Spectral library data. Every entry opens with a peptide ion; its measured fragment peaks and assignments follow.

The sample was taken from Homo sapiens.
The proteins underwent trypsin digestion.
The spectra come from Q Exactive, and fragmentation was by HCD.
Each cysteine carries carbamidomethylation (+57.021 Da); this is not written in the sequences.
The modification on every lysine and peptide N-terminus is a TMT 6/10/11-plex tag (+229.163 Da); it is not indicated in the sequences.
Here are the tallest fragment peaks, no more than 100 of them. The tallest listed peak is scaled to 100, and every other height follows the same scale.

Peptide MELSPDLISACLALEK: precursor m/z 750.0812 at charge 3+
<pre>
add_peak(101.072, 4)
add_peak(102.056, 10) immonium E
add_peak(104.054, 4) immonium M
add_peak(110.072, 44)
add_peak(120.081, 29)
add_peak(133.043, 13) immonium C(cam)
add_peak(136.076, 47)
add_peak(157.134, 6)
add_peak(159.077, 4)
add_peak(175.120, 11)
add_peak(183.113, 7)
add_peak(197.130, 5)
add_peak(201.124, 7)
add_peak(213.087, 20)
add_peak(226.119, 11)
add_peak(228.099, 7)
add_peak(228.135, 4)
add_peak(230.171, 72) whole tag
add_peak(246.128, 8)
add_peak(248.181, 22)
add_peak(252.136, 7)
add_peak(258.110, 7)
add_peak(284.125, 3)
add_peak(288.205, 12)
add_peak(326.173, 15) int PDL
add_peak(329.243, 5)
add_peak(343.255, 3)
add_peak(345.160, 7) int ACL
add_peak(350.217, 4)
add_peak(376.277, 100) y1+
add_peak(404.237, 4)
add_peak(429.262, 4)
add_peak(433.300, 4)
add_peak(442.239, 8)
add_peak(442.326, 7)
add_peak(451.744, 4)
add_peak(457.296, 4)
add_peak(475.346, 23)
add_peak(487.311, 4) y2-H2O+
add_peak(489.359, 4)
add_peak(490.255, 9) b2+
add_peak(493.278, 8)
add_peak(505.320, 44) y2+
add_peak(508.273, 17)
add_peak(513.330, 4)
add_peak(515.306, 10)
add_peak(523.347, 19)
add_peak(528.335, 11)
add_peak(570.381, 9)
add_peak(572.322, 9)
add_peak(578.374, 8)
add_peak(579.310, 13)
add_peak(581.323, 8)
add_peak(586.336, 7)
add_peak(588.429, 8)
add_peak(603.339, 18) b3+
add_peak(605.388, 4)
add_peak(611.373, 4)
add_peak(612.852, 4)
add_peak(613.357, 7)
add_peak(618.406, 40) y3+
add_peak(629.385, 31)
add_peak(642.365, 4)
add_peak(687.349, 32)
add_peak(689.445, 41) y4+
add_peak(690.361, 43)
add_peak(693.395, 8)
add_peak(695.392, 9)
add_peak(699.423, 17)
add_peak(713.441, 4)
add_peak(770.467, 24)
add_peak(791.464, 14)
add_peak(800.435, 11)
add_peak(802.534, 14) y5+
add_peak(810.414, 9)
add_peak(817.492, 11)
add_peak(832.981, 4)
add_peak(840.458, 8)
add_peak(847.506, 10)
add_peak(880.499, 9)
add_peak(883.463, 19)
add_peak(884.488, 11)
add_peak(901.482, 12)
add_peak(902.453, 93) b6+
add_peak(904.448, 9)
add_peak(930.582, 4)
add_peak(934.532, 9)
add_peak(954.497, 9)
add_peak(962.542, 9)
add_peak(993.578, 4)
add_peak(997.573, 10)
add_peak(998.598, 14)
add_peak(999.576, 8)
add_peak(1015.539, 54) b7+
add_peak(1017.521, 4)
add_peak(1120.616, 10) y8+
add_peak(1128.624, 13) b8+
add_peak(1130.616, 4)
add_peak(1159.637, 6)
add_peak(1235.612, 3)
</pre>
Estimated confidence: 0.99

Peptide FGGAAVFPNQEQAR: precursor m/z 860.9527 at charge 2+
<pre>
add_peak(100.031, 1)
add_peak(101.071, 3) immonium Q
add_peak(112.087, 4) immonium R-NH3
add_peak(115.087, 1)
add_peak(120.081, 8) immonium F
add_peak(158.092, 8) y1-NH3+
add_peak(173.150, 5)
add_peak(173.869, 1)
add_peak(175.119, 23) y1+
add_peak(175.156, 7)
add_peak(186.153, 4)
add_peak(188.160, 9)
add_peak(212.103, 8) int PN
add_peak(229.130, 9) y2-NH3+
add_peak(229.168, 5)
add_peak(230.170, 100) whole tag
add_peak(240.098, 3) int QE-H2O
add_peak(243.110, 2) int NQ
add_peak(246.156, 2) y2+
add_peak(248.182, 4)
add_peak(257.124, 2) int GGAA
add_peak(258.109, 1) int QE
add_peak(301.212, 2)
add_peak(301.242, 7)
add_peak(312.167, 1)
add_peak(323.137, 2)
add_peak(329.238, 10)
add_peak(339.178, 2)
add_peak(340.162, 13) int PNQ
add_peak(349.244, 16) a1+
add_peak(356.198, 1)
add_peak(357.191, 1) y3-NH3+
add_peak(359.174, 2) int FPN
add_peak(369.141, 2)
add_peak(374.213, 13) y3+
add_peak(376.199, 2)
add_peak(376.275, 11)
add_peak(377.239, 19) b1+
add_peak(393.233, 2)
add_peak(424.183, 2)
add_peak(434.260, 10) b2+
add_peak(441.211, 1)
add_peak(452.180, 3)
add_peak(463.296, 2)
add_peak(469.207, 8) int PNQE
add_peak(486.232, 1) y4-NH3+
add_peak(487.233, 2) int FPNQ
add_peak(491.282, 12) b3+
add_peak(493.797, 2)
add_peak(503.262, 4) y4+
add_peak(505.323, 2)
add_peak(534.324, 11) a4+
add_peak(550.340, 5)
add_peak(562.318, 24) b4+
add_peak(580.237, 2)
add_peak(597.262, 6) int PNQEQ
add_peak(605.361, 7) a5+
add_peak(616.277, 1)
add_peak(618.404, 2)
add_peak(631.319, 5) y5+
add_peak(633.357, 44) b5+
add_peak(668.300, 4) int PNQEQA
add_peak(704.432, 9) a6+
add_peak(705.444, 2)
add_peak(728.333, 4) y6-NH3+
add_peak(732.293, 2)
add_peak(732.425, 49) b6+
add_peak(744.326, 2)
add_peak(750.455, 5)
add_peak(782.375, 2)
add_peak(796.415, 2)
add_peak(808.358, 3)
add_peak(825.389, 13) y7-NH3+
add_peak(827.984, 3)
add_peak(828.537, 6)
add_peak(842.412, 28) y7+
add_peak(844.425, 2)
add_peak(851.503, 6) a7+
add_peak(852.467, 5)
add_peak(852.942, 2)
add_peak(878.491, 2)
add_peak(879.494, 40) b7+
add_peak(972.451, 5) y8-NH3+
add_peak(986.592, 6)
add_peak(989.479, 21) y8+
add_peak(1088.542, 11) y9+
add_peak(1090.580, 5) b9+
add_peak(1159.588, 11) y10+
add_peak(1230.608, 4)
add_peak(1287.668, 7)
add_peak(1288.643, 4)
add_peak(1326.704, 3)
add_peak(1344.668, 26) y13+
add_peak(1347.677, 4) b11+
add_peak(1491.739, 13)
add_peak(1545.728, 5)
add_peak(1547.726, 5)
add_peak(1562.774, 20)
add_peak(1563.772, 44)
add_peak(1568.766, 4)
</pre>
Estimated confidence: 0.99

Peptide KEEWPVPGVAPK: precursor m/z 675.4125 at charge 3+
<pre>
add_peak(101.071, 4)
add_peak(102.055, 4) immonium E
add_peak(110.072, 44)
add_peak(112.087, 4)
add_peak(115.087, 3)
add_peak(120.081, 14)
add_peak(136.076, 9)
add_peak(155.082, 6)
add_peak(158.093, 4)
add_peak(158.137, 5)
add_peak(159.092, 4) immonium W
add_peak(173.150, 4)
add_peak(175.119, 16)
add_peak(175.156, 3)
add_peak(176.160, 7)
add_peak(186.153, 3)
add_peak(188.160, 8)
add_peak(229.168, 3)
add_peak(230.171, 100) whole tag
add_peak(232.140, 5)
add_peak(247.177, 3)
add_peak(248.181, 84)
add_peak(254.149, 4)
add_peak(315.260, 14)
add_peak(325.188, 3)
add_peak(329.240, 4)
add_peak(343.255, 23)
add_peak(358.229, 3)
add_peak(361.181, 5)
add_peak(376.276, 43) y1+
add_peak(396.167, 6)
add_peak(409.264, 4)
add_peak(423.262, 11) b3++
add_peak(433.300, 4)
add_peak(444.305, 6)
add_peak(471.314, 11)
add_peak(473.330, 30) y2+
add_peak(474.341, 6)
add_peak(489.362, 6)
add_peak(490.324, 3)
add_peak(496.815, 3)
add_peak(500.299, 3)
add_peak(502.302, 9)
add_peak(504.337, 9)
add_peak(510.810, 3)
add_peak(516.301, 10) b4++
add_peak(519.811, 3)
add_peak(532.364, 4)
add_peak(544.369, 5) y3+
add_peak(546.351, 3)
add_peak(560.346, 5)
add_peak(561.362, 7)
add_peak(564.827, 10) b5++
add_peak(586.336, 3)
add_peak(587.266, 3)
add_peak(595.865, 4)
add_peak(600.364, 5)
add_peak(602.323, 3)
add_peak(603.408, 6)
add_peak(614.360, 7) b6++
add_peak(618.391, 3)
add_peak(640.395, 4)
add_peak(642.383, 5)
add_peak(642.893, 3)
add_peak(643.370, 4)
add_peak(647.398, 5)
add_peak(655.434, 4)
add_peak(660.430, 7)
add_peak(669.395, 4)
add_peak(700.452, 3) y5+
add_peak(719.437, 3)
add_peak(723.394, 3)
add_peak(726.480, 3)
add_peak(730.420, 4)
add_peak(731.470, 6)
add_peak(732.453, 5)
add_peak(747.425, 13)
add_peak(760.454, 3)
add_peak(797.510, 12) y6+
add_peak(798.523, 4)
add_peak(845.509, 5) b3+
add_peak(846.497, 8)
add_peak(879.517, 6)
add_peak(889.472, 5)
add_peak(889.959, 3)
add_peak(890.500, 3)
add_peak(906.426, 4)
add_peak(934.504, 6)
add_peak(974.551, 3)
add_peak(992.570, 3)
add_peak(1007.574, 6)
add_peak(1031.590, 3) b4+
add_peak(1120.652, 4)
add_peak(1175.658, 3)
add_peak(1190.666, 3)
add_peak(1191.678, 4)
add_peak(1192.692, 32)
add_peak(1194.680, 8)
add_peak(1195.661, 3)
add_peak(1196.683, 3)
</pre>
Estimated confidence: 0.99

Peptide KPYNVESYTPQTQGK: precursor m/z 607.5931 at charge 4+
<pre>
add_peak(101.071, 15) immonium Q
add_peak(110.072, 19)
add_peak(115.087, 26)
add_peak(120.081, 6)
add_peak(136.076, 47) immonium Y
add_peak(151.966, 6)
add_peak(152.029, 8)
add_peak(158.092, 6)
add_peak(171.113, 8)
add_peak(173.150, 6)
add_peak(175.119, 34)
add_peak(176.160, 6)
add_peak(181.097, 6)
add_peak(188.160, 6)
add_peak(195.077, 6)
add_peak(198.123, 10) int PQ-CO
add_peak(223.108, 7)
add_peak(226.119, 38) int PQ
add_peak(230.114, 6) int QT
add_peak(230.170, 81) whole tag
add_peak(248.181, 47)
add_peak(259.140, 6)
add_peak(272.177, 8)
add_peak(287.192, 7)
add_peak(294.218, 6) b1++
add_peak(309.157, 9) int TPQ-H2O
add_peak(317.203, 8)
add_peak(327.168, 9) int TPQ
add_peak(344.213, 6)
add_peak(376.276, 41) y1+
add_peak(406.266, 8)
add_peak(416.272, 7) y2-NH3+
add_peak(424.278, 6) b3++
add_peak(433.297, 100) y2+
add_peak(434.253, 26)
add_peak(435.754, 8)
add_peak(444.265, 7) y6++
add_peak(447.314, 6)
add_peak(472.271, 6)
add_peak(473.329, 7)
add_peak(481.298, 39) b4++
add_peak(505.336, 14)
add_peak(516.835, 16)
add_peak(530.351, 12)
add_peak(530.832, 33) b5++
add_peak(533.329, 64)
add_peak(544.331, 21) y3-NH3+
add_peak(561.356, 36) y3+
add_peak(571.333, 10)
add_peak(581.360, 15)
add_peak(587.428, 26) b1+
add_peak(594.852, 9)
add_peak(595.354, 87) b6++
add_peak(598.862, 6)
add_peak(599.363, 13)
add_peak(600.328, 8)
add_peak(609.358, 11)
add_peak(624.871, 13)
add_peak(629.863, 44) b7-H2O++
add_peak(638.375, 8)
add_peak(638.869, 100) b7++
add_peak(644.396, 8) y4-H2O+
add_peak(648.349, 35)
add_peak(662.404, 54) y4+
add_peak(689.415, 6)
add_peak(694.900, 7)
add_peak(697.390, 6)
add_peak(699.405, 11)
add_peak(703.866, 6)
add_peak(706.403, 20)
add_peak(711.395, 24) b8-H2O++
add_peak(717.411, 27)
add_peak(720.403, 32) b8++
add_peak(727.434, 13)
add_peak(748.916, 16)
add_peak(755.890, 6)
add_peak(756.401, 9)
add_peak(756.919, 8)
add_peak(757.427, 13)
add_peak(761.917, 22) b9-H2O++
add_peak(770.924, 27) b9++
add_peak(773.436, 14) y5-NH3+
add_peak(790.452, 6)
add_peak(799.451, 9)
add_peak(823.482, 8)
add_peak(840.523, 11)
add_peak(852.471, 6)
add_peak(854.940, 6)
add_peak(855.441, 7)
add_peak(870.492, 6) y6-NH3+
add_peak(887.515, 10) y6+
add_peak(961.583, 7) b4+
add_peak(985.561, 7)
add_peak(986.561, 9)
add_peak(1040.600, 6)
add_peak(1048.517, 9)
add_peak(1056.616, 18)
add_peak(1057.606, 45)
add_peak(1121.570, 6)
add_peak(1295.673, 7)
</pre>
Estimated confidence: 0.99